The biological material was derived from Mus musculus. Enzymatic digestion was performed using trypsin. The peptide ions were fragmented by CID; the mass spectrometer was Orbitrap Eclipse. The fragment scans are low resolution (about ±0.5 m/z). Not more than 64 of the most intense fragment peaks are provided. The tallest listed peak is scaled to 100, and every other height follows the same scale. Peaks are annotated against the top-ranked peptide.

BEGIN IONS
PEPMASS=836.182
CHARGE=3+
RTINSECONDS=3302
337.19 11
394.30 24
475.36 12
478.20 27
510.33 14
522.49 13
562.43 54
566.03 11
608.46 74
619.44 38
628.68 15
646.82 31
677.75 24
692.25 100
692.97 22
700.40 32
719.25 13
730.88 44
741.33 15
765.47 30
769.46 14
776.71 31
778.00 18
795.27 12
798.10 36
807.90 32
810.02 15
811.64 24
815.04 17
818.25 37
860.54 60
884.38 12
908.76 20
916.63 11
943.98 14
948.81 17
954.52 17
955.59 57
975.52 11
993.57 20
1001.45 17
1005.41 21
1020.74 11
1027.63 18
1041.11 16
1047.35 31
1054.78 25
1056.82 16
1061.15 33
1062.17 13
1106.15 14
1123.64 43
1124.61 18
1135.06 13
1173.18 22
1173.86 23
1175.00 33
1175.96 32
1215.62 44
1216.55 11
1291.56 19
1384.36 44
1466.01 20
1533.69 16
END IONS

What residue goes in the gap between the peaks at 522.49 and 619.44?
Difference 96.95, in line with proline (P) (residue mass 97.05).

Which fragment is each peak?
522.49 (y2) | 619.44 (y3) | 394.30 (y5++) | 955.59 (y7) | 478.20 (y7++) | 1123.64 (y9) | 562.43 (y9++) | 1291.56 (y11) | 646.82 (y11++) | 730.88 (y13++) | 1215.62 (b7) | 608.46 (b7++) | 692.25 (b9++) | 741.33 (b10++) | 776.71 (b11++) | 860.54 (b13++) | 993.57 (b16++) | 769.46 (y5-H2O) | 1124.61 (y9 iso1) | 1216.55 (b7 iso1)

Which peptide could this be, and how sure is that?
[TMTpro]-K[TMTpro]PAAAPAPAPAPAPAPAK[TMTpro]
Posterior probability: 99%
Close rivals: n/a

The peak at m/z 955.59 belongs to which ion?
The peak at m/z 955.59 is y7: the last 7 residues (PAPAPAK), charge 1+.

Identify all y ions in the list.
y2, y3, y5, y7, y9, y11 and y13.

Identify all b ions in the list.
b7, b9, b10, b11, b13 and b16.